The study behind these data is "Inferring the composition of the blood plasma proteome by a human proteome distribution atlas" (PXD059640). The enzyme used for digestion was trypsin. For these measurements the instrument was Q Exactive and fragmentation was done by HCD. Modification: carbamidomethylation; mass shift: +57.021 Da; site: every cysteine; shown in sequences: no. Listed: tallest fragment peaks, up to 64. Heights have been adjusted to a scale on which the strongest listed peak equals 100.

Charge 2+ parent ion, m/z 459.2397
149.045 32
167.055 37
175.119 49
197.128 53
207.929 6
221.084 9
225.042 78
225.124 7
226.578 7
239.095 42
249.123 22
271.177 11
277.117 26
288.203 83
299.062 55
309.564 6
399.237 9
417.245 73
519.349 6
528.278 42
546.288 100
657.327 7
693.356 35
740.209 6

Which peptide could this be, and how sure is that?
[Gln->pyro-Glu]-QLFEELR - confident, 99%

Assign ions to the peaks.
546.288,y4
288.203,y2
417.245,y3
197.128,a2
175.119,y1
528.278,y4-H2O
693.356,y5
277.117,FE internal
249.123,FE-CO internal
271.177,y2-NH3
399.237,y3-H2O
225.124,b2

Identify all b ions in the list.
b2.

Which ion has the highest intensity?
That's y4 at m/z 546.288, in other words the last 4 residues (EELR), charge 1+.

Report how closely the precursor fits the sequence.
The calculated m/z equals 459.2400; accordingly, the error equals -0.6 ppm.

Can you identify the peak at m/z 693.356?
What appears at m/z 693.356 is y5, namely the last 5 residues (FEELR), charge 1+.